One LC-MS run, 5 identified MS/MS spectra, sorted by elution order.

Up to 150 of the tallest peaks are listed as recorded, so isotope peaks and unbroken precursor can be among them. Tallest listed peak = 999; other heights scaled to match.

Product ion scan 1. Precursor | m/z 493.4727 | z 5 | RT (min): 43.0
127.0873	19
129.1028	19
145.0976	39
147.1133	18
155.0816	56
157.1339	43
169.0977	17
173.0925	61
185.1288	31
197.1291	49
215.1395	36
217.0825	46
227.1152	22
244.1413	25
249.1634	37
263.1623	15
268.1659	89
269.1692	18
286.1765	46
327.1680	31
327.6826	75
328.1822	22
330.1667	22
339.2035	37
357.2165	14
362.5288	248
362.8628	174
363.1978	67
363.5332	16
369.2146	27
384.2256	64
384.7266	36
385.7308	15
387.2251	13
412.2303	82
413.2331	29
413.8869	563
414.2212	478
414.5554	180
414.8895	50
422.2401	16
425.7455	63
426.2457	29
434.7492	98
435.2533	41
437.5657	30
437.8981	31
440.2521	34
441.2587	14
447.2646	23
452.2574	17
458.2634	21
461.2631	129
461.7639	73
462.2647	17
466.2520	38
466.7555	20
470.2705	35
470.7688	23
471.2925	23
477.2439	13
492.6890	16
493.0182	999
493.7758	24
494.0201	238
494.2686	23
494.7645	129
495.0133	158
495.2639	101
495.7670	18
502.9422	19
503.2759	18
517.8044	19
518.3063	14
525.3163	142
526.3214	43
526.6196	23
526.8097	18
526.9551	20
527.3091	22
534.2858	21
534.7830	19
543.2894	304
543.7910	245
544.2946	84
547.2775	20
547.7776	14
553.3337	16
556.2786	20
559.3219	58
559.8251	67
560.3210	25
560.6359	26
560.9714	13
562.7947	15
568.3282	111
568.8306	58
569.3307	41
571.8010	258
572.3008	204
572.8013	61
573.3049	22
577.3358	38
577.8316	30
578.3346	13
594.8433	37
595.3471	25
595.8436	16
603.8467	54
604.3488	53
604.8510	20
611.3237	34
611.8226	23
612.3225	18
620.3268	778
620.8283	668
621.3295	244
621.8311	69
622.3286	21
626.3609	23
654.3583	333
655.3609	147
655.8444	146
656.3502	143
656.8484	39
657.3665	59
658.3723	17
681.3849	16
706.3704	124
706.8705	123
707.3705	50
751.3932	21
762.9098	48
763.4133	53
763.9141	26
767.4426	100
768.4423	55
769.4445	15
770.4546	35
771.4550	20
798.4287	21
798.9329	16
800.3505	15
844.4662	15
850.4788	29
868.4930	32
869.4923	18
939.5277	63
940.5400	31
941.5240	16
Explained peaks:
- 147.1133: y1 +K
- 844.4662: y8
- 466.2520: y9(2+) +S
- 543.2894: y11(2+) +PG
- 362.5288: y11(3+)
- 571.8010: y12(2+) +G
- 620.3268: y13(2+) +P
- 413.8869: y13(3+)
- 655.8444: y14(2+) +A
- 437.5657: y14(3+)
- 706.3704: y15(2+) +T
- 762.9098: y16(2+) +L
- 798.4287: y17(2+) +A
- 244.1413: b2 +SR
- 412.2303: b4 +PA
- 525.3163: b5 +L
- 263.1623: b5(2+)
- 654.3583: b6 +E
- 327.6826: b6(2+)
- 767.4426: b7 +L
- 384.2256: b7(2+)
- 868.4930: b8 +T
- 434.7492: b8(2+)
- 939.5277: b9 +A
- 470.2705: b9(2+)
- 526.8097: b10(2+) +L
- 577.3358: b11(2+) +T
- 129.1028: y1-H2O
- 534.2858: y11-H2O(2+)
- 562.7947: y12-H2O(2+)
- 611.3237: y13-H2O(2+)
- 227.1152: b2-NH3
- 850.4788: b8-H2O
- 425.7455: b8-H2O(2+)
- 461.2631: b9-H2O(2+)
- 517.8044: b10-H2O(2+)
- 568.3282: b11-H2O(2+)
- 603.8467: b12-H2O(2+)
- 626.3609: a6
- 127.0873: internal PG-CO
- 145.0976: internal TA-CO
- 155.0816: internal PG
- 157.1339: internal AL-CO
- 169.0977: internal PA
- 173.0925: internal TA
- 185.1288: internal AL
- 197.1291: internal LT-H2O
- 215.1395: internal LT
- 268.1659: internal LTA-H2O
- 286.1765: internal LTA
- 327.1680: internal PTQ
- 357.2165: internal ALTA
- 387.2251: internal TALT
- 269.1692: internal LTA-H2O M+1
- 328.1822: b6(2+) M+1
- 362.8628: y11(3+) M+1
- 363.1978: y11(3+) M+2
- 363.5332: y11(3+) M+3
- 384.7266: b7(2+) M+1
- 413.2331: b4 M+1
- 414.2212: y13(3+) M+1
- 414.5554: y13(3+) M+2
- 414.8895: y13(3+) M+3
- 426.2457: b8-H2O(2+) M+1
- 435.2533: b8(2+) M+1
- 437.8981: y14(3+) M+1
- 461.7639: b9-H2O(2+) M+1
- 462.2647: b9-H2O(2+) M+2
- 466.7555: y9(2+) M+1
- 470.7688: b9(2+) M+1
- 518.3063: b10-H2O(2+) M+1
- 526.3214: b5 M+1
- 527.3091: b10(2+) M+1
- 534.7830: y11-H2O(2+) M+1
- 543.7910: y11(2+) M+1
- 544.2946: y11(2+) M+2
- 568.8306: b11-H2O(2+) M+1
- 569.3307: b11-H2O(2+) M+2
- 572.3008: y12(2+) M+1
- 572.8013: y12(2+) M+2
- 573.3049: y12(2+) M+3
- 604.3488: b12-H2O(2+) M+1
- 604.8510: b12-H2O(2+) M+2
- 611.8226: y13-H2O(2+) M+1
- 612.3225: y13-H2O(2+) M+2
- 620.8283: y13(2+) M+1
- 621.3295: y13(2+) M+2
- 621.8311: y13(2+) M+3
- 655.3609: b6 M+1
- 656.3502: y14(2+) M+1
- 656.8484: y14(2+) M+2
- 706.8705: y15(2+) M+1
- 707.3705: y15(2+) M+2
- 763.4133: y16(2+) M+1
- 763.9141: y16(2+) M+2
- 768.4423: b7 M+1
- 769.4445: b7 M+2
- 798.9329: y17(2+) M+1
- 869.4923: b8 M+1
Candidate peptides: {"SRPALELTALTAPGPGSGSRPTQAK": 0.99}
Precursor error: +1.2 ppm
Bonds covered: 15 of 24
From protein: Gastrin/cholecystokinin type B receptor (CCKBR, P32239)

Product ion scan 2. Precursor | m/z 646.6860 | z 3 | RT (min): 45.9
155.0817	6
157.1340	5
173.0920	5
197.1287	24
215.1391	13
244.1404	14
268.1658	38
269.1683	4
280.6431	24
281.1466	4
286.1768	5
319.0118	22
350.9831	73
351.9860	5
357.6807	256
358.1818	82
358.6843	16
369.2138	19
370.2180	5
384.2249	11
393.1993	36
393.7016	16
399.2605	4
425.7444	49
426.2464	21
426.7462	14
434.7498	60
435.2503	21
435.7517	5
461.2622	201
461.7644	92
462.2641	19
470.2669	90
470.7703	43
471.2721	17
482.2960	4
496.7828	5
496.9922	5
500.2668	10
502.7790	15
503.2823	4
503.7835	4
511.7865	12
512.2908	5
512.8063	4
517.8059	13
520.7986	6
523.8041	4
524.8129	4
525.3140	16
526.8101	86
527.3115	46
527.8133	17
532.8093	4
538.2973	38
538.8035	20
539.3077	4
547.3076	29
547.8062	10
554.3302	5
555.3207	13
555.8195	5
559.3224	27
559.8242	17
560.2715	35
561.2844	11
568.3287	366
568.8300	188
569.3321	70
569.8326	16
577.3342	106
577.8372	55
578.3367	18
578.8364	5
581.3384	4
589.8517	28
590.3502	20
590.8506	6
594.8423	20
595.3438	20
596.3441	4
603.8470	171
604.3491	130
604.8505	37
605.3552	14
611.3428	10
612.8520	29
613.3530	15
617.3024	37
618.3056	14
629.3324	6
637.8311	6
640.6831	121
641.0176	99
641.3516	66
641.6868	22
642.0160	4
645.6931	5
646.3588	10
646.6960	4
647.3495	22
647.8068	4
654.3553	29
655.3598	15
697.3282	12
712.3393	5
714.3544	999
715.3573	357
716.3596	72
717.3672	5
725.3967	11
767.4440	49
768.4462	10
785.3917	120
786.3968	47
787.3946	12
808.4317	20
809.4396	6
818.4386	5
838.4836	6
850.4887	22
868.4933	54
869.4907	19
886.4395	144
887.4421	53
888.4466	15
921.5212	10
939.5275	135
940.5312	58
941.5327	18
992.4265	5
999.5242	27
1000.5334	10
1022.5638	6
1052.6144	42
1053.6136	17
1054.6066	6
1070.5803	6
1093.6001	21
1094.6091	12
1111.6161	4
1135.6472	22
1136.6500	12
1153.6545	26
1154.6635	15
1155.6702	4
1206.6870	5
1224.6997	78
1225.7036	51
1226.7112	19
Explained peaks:
- 280.6431: y6(2+)
- 617.3024: y7 +G
- 714.3544: y8 +P
- 357.6807: y8(2+)
- 785.3917: y9 +A
- 393.1993: y9(2+)
- 886.4395: y10 +T
- 999.5242: y11 +L
- 500.2668: y11(2+)
- 244.1404: b2 +SR
- 525.3140: b5 +PAL
- 654.3553: b6 +E
- 767.4440: b7 +L
- 384.2249: b7(2+)
- 868.4933: b8 +T
- 434.7498: b8(2+)
- 939.5275: b9 +A
- 470.2669: b9(2+)
- 1052.6144: b10 +L
- 526.8101: b10(2+)
- 1153.6545: b11 +T
- 577.3342: b11(2+)
- 1224.6997: b12 +A
- 612.8520: b12(2+)
- 697.3282: y8-NH3
- 850.4887: b8-H2O
- 425.7444: b8-H2O(2+)
- 921.5212: b9-H2O
- 461.2622: b9-H2O(2+)
- 517.8059: b10-H2O(2+)
- 1135.6472: b11-H2O
- 568.3287: b11-H2O(2+)
- 1206.6870: b12-H2O
- 603.8470: b12-H2O(2+)
- 640.6831: precursor-H2O(3+)
- 155.0817: internal PG
- 173.0920: internal TA
- 197.1287: internal LT-H2O
- 215.1391: internal LT
- 268.1658: internal LTA-H2O
- 286.1768: internal LTA
- 399.2605: internal LTAL
- 269.1683: internal LTA-H2O M+1
- 281.1466: y6(2+) M+1
- 358.1818: y8(2+) M+1
- 358.6843: y8(2+) M+2
- 393.7016: y9(2+) M+1
- 426.2464: b8-H2O(2+) M+1
- 426.7462: b8-H2O(2+) M+2
- 435.2503: b8(2+) M+1
- 435.7517: b8(2+) M+2
- 461.7644: b9-H2O(2+) M+1
- 462.2641: b9-H2O(2+) M+2
- 470.7703: b9(2+) M+1
- 471.2721: b9(2+) M+2
- 527.3115: b10(2+) M+1
- 527.8133: b10(2+) M+2
- 568.8300: b11-H2O(2+) M+1
- 569.3321: b11-H2O(2+) M+2
- 569.8326: b11-H2O(2+) M+3
- 577.8372: b11(2+) M+1
- 578.3367: b11(2+) M+2
- 578.8364: b11(2+) M+3
- 604.3491: b12-H2O(2+) M+1
- 604.8505: b12-H2O(2+) M+2
- 605.3552: b12-H2O(2+) M+3
- 613.3530: b12(2+) M+1
- 618.3056: y7 M+1
- 641.0176: precursor-H2O(3+) M+1
- 641.3516: precursor-H2O(3+) M+2
- 641.6868: precursor-H2O(3+) M+3
- 655.3598: b6 M+1
- 715.3573: y8 M+1
- 716.3596: y8 M+2
- 717.3672: y8 M+3
- 768.4462: b7 M+1
- 786.3968: y9 M+1
- 787.3946: y9 M+2
- 869.4907: b8 M+1
- 887.4421: y10 M+1
- 888.4466: y10 M+2
- 940.5312: b9 M+1
- 941.5327: b9 M+2
- 1000.5334: y11 M+1
- 1053.6136: b10 M+1
- 1136.6500: b11-H2O M+1
- 1154.6635: b11 M+1
- 1155.6702: b11 M+2
- 1225.7036: b12 M+1
- 1226.7112: b12 M+2
Candidate peptides: {"SRPALELTALTAPGPGSGSR": 0.99}
Precursor error: +1.6 ppm
Bonds covered: 11 of 19
From protein: Gastrin/cholecystokinin type B receptor (CCKBR, P32239)

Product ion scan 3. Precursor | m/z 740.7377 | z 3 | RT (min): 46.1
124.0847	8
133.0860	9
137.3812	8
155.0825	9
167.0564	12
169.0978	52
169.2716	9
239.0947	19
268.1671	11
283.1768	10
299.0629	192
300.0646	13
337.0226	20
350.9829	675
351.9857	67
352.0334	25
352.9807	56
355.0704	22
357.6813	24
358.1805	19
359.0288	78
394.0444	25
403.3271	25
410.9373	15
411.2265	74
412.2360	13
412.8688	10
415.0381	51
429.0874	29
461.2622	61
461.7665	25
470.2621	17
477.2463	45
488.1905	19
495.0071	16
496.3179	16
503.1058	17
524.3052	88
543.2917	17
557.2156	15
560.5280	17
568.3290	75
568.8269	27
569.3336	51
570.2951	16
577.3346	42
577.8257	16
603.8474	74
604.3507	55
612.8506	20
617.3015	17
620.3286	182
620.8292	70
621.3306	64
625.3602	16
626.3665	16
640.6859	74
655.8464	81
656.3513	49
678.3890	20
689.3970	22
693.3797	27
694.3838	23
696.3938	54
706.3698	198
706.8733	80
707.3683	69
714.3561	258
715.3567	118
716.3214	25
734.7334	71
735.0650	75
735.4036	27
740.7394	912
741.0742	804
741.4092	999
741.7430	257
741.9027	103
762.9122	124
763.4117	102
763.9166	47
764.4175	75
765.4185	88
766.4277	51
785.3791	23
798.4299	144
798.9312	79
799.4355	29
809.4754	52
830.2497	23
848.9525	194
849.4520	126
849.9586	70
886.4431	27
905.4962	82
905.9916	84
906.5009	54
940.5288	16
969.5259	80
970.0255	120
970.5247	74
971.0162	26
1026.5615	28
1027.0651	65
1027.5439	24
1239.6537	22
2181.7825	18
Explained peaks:
- 543.2917: y11(2+)
- 1239.6537: y13 +PG
- 620.3286: y13(2+)
- 655.8464: y14(2+) +A
- 706.3698: y15(2+) +T
- 762.9122: y16(2+) +L
- 798.4299: y17(2+) +A
- 848.9525: y18(2+) +T
- 905.4962: y19(2+) +L
- 970.0255: y20(2+) +E
- 1026.5615: y21(2+) +L
- 169.0978: b2 +PA
- 411.2265: b4 +LE
- 524.3052: b5 +L
- 625.3602: b6 +T
- 696.3938: b7 +A
- 809.4754: b8 +L
- 678.3890: b7-H2O
- 496.3179: a5
- 734.7334: precursor-H2O(3+)
- 740.7394: precursor(3+)
- 620.8292: y13(2+) M+1
- 621.3306: y13(2+) M+2
- 656.3513: y14(2+) M+1
- 706.8733: y15(2+) M+1
- 707.3683: y15(2+) M+2
- 735.0650: precursor-H2O(3+) M+1
- 735.4036: precursor-H2O(3+) M+2
- 741.0742: precursor(3+) M+1
- 741.4092: precursor(3+) M+2
- 741.7430: precursor(3+) M+3
- 763.4117: y16(2+) M+1
- 763.9166: y16(2+) M+2
- 764.4175: y16(2+) M+3
- 798.9312: y17(2+) M+1
- 799.4355: y17(2+) M+2
- 849.4520: y18(2+) M+1
- 849.9586: y18(2+) M+2
- 905.9916: y19(2+) M+1
- 906.5009: y19(2+) M+2
- 970.5247: y20(2+) M+1
- 1027.0651: y21(2+) M+1
Candidate peptides: {"PALELTALTAPGPGSGSRPTQAK": 0.90}
Precursor error: +0.1 ppm
Bonds covered: 10 of 22
From protein: Gastrin/cholecystokinin type B receptor (CCKBR, P32239)

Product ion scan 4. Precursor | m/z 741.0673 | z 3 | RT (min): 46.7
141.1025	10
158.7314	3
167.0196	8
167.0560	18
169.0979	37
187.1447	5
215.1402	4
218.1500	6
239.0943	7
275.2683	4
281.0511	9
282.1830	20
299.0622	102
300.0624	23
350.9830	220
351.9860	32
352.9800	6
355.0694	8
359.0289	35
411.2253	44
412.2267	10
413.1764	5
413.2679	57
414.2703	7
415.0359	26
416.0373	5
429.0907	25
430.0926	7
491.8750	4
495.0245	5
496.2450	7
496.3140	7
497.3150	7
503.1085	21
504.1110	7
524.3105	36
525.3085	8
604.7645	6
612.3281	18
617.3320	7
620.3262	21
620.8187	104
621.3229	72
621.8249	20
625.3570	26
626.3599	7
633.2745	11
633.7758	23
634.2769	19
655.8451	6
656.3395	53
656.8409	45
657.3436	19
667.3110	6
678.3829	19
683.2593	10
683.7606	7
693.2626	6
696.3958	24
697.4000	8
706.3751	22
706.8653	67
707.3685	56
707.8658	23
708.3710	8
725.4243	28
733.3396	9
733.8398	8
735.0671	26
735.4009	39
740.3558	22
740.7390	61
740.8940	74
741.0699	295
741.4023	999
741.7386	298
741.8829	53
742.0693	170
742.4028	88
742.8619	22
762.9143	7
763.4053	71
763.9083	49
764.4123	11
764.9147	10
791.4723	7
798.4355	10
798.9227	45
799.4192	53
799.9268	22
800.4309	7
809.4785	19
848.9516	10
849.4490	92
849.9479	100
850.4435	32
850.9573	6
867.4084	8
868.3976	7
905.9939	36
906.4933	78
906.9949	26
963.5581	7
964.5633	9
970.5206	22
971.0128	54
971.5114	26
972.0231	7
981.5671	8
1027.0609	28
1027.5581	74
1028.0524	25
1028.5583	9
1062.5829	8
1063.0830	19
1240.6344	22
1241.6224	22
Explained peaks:
- 218.1500: y2 +AK
- 1240.6344: y13
- 620.8187: y13(2+)
- 656.3395: y14(2+) +A
- 706.8653: y15(2+) +T
- 763.4053: y16(2+) +L
- 798.9227: y17(2+) +A
- 849.4490: y18(2+) +T
- 905.9939: y19(2+) +L
- 970.5206: y20(2+) +E
- 1027.0609: y21(2+) +L
- 1062.5829: y22(2+) +A
- 169.0979: b2 +PA
- 282.1830: b3 +L
- 411.2253: b4 +E
- 524.3105: b5 +L
- 625.3570: b6 +T
- 696.3958: b7 +A
- 809.4785: b8 +L
- 981.5671: b10 +TA
- 678.3829: b7-H2O
- 791.4723: b8-H2O
- 963.5581: b10-H2O
- 141.1025: a2
- 496.3140: a5
- 735.0671: precursor-H2O(3+)
- 735.4009: precursor-NH3(3+)
- 741.0699: precursor(3+)
- 187.1447: internal LT-CO
- 215.1402: internal LT
- 412.2267: b4 M+1
- 621.3229: y13(2+) M+1
- 621.8249: y13(2+) M+2
- 626.3599: b6 M+1
- 656.8409: y14(2+) M+1
- 657.3436: y14(2+) M+2
- 697.4000: b7 M+1
- 707.3685: y15(2+) M+1
- 707.8658: y15(2+) M+2
- 708.3710: y15(2+) M+3
- 763.9083: y16(2+) M+1
- 764.4123: y16(2+) M+2
- 764.9147: y16(2+) M+3
- 799.4192: y17(2+) M+1
- 799.9268: y17(2+) M+2
- 800.4309: y17(2+) M+3
- 849.9479: y18(2+) M+1
- 850.4435: y18(2+) M+2
- 964.5633: b10-H2O M+1
- 1063.0830: y22(2+) M+1
Candidate peptides: {"PALELTALTAPGPGSGSRPTQ[+0.9840]AK": 0.99}
Precursor error: +2.3 ppm
Bonds covered: 11 of 22
From protein: Gastrin/cholecystokinin type B receptor (CCKBR, P32239)

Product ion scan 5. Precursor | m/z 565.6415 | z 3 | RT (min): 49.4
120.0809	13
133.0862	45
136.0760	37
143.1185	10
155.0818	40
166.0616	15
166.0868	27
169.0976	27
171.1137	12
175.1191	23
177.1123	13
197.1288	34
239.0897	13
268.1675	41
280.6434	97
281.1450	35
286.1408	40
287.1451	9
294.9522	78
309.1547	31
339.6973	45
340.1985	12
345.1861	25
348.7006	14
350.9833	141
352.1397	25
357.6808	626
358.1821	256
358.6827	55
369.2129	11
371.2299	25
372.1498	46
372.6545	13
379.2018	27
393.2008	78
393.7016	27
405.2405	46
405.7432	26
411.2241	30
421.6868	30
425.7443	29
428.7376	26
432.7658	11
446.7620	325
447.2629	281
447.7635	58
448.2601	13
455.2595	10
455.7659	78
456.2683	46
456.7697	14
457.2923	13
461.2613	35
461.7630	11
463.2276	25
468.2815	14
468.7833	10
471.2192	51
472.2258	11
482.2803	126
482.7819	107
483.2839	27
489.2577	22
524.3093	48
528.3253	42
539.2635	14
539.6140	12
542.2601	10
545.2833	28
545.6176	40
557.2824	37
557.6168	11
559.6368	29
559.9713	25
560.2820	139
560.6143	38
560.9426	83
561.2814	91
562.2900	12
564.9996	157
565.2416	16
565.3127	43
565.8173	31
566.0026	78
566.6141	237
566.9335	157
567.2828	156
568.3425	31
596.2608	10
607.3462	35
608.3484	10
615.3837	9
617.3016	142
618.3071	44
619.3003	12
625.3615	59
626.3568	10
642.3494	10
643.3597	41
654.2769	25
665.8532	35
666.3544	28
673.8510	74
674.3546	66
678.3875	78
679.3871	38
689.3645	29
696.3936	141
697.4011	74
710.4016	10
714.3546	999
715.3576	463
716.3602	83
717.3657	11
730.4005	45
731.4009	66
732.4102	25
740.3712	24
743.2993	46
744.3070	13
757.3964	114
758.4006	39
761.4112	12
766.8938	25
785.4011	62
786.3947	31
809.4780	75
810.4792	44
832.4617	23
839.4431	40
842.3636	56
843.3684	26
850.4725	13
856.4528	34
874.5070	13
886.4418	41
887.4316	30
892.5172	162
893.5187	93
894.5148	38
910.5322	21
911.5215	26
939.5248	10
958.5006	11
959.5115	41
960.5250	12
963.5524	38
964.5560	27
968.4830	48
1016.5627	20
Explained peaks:
- 175.1191: y1 +R
- 463.2276: y5
- 560.2820: y6 +P
- 280.6434: y6(2+)
- 617.3016: y7 +G
- 309.1547: y7(2+)
- 714.3546: y8 +P
- 357.6808: y8(2+)
- 393.2008: y9(2+) +A
- 886.4418: y10 +T
- 169.0976: b2 +PA
- 411.2241: b4 +LE
- 524.3093: b5 +L
- 625.3615: b6 +T
- 696.3936: b7 +A
- 809.4780: b8 +L
- 910.5322: b9 +T
- 607.3462: b6-H2O
- 678.3875: b7-H2O
- 892.5172: b9-H2O
- 963.5524: b10-H2O
- 559.6368: precursor-H2O(3+)
- 155.0818: internal PG
- 281.1450: y6(2+) M+1
- 358.1821: y8(2+) M+1
- 358.6827: y8(2+) M+2
- 393.7016: y9(2+) M+1
- 559.9713: precursor-H2O(3+) M+1
- 561.2814: y6 M+1
- 562.2900: y6 M+2
- 608.3484: b6-H2O M+1
- 618.3071: y7 M+1
- 679.3871: b7-H2O M+1
- 697.4011: b7 M+1
- 715.3576: y8 M+1
- 716.3602: y8 M+2
- 717.3657: y8 M+3
- 810.4792: b8 M+1
- 893.5187: b9-H2O M+1
- 894.5148: b9-H2O M+2
- 964.5560: b10-H2O M+1
Candidate peptides: {"PALELTALTAPGPGSGSR": 0.99}
Precursor error: +1.6 ppm
Bonds covered: 12 of 17
From protein: Gastrin/cholecystokinin type B receptor (CCKBR, P32239)

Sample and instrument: This sample is of Homo sapiens origin. Protease: trypsin. Fragmentation mode: HCD.